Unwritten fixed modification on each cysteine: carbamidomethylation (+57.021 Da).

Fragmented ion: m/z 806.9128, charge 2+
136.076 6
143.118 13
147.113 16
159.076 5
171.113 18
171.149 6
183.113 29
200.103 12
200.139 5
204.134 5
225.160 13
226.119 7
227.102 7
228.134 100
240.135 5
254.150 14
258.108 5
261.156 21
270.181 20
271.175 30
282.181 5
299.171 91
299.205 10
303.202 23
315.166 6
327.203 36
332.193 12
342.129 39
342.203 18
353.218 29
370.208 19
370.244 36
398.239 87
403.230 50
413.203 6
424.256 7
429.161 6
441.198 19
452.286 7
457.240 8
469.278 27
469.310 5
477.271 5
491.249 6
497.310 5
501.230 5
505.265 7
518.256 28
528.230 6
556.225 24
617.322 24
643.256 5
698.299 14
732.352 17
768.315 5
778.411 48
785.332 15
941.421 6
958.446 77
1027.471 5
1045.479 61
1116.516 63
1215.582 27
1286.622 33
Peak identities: [(147.113, "y1 +K"), (261.156, "y2 +N"), (332.193, "y3 +A"), (403.230, "y4 +A"), (518.256, "y5 +D"), (617.322, "y6 +V"), (732.352, "y7 +D"), (958.446, "y9 +PE"), (1045.479, "y10 +S"), (1116.516, "y11 +A"), (1215.582, "y12 +V"), (1286.622, "y13 +A"), (228.134, "b3 +GAV"), (327.203, "b4 +V"), (398.239, "b5 +A"), (497.310, "b6 +V"), (315.166, "y3-NH3"), (501.230, "y5-NH3"), (941.421, "y9-NH3"), (1027.471, "y10-H2O"), (200.139, "a3"), (299.205, "a4"), (370.244, "a5"), (469.310, "a6"), (143.118, "internal-AV-CO"), (159.076, "internal-AS"), (171.113, "internal-AV"), (227.102, "internal-PE"), (258.108, "internal-DAA"), (270.181, "internal-AVV"), (342.129, "internal-PED"), (429.161, "internal-SPED"), (441.198, "internal-PEDV"), (556.225, "internal-PEDVD")]
Sequences that fit:
1. GAVVAVASPEDVDAANK - confident
Modified residues: none | Formula: C68H113N19O26 | Backbone bonds with an ion: 13 of 16 | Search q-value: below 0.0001 | Precursor neutral mass: 1611.811 Da

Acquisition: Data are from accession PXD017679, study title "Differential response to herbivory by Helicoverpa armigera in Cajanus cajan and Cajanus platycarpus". The sample is from Cajanus cajan. The sample: material: leaf. Digestion enzyme: trypsin. The peptides were measured on Q Exactive HF.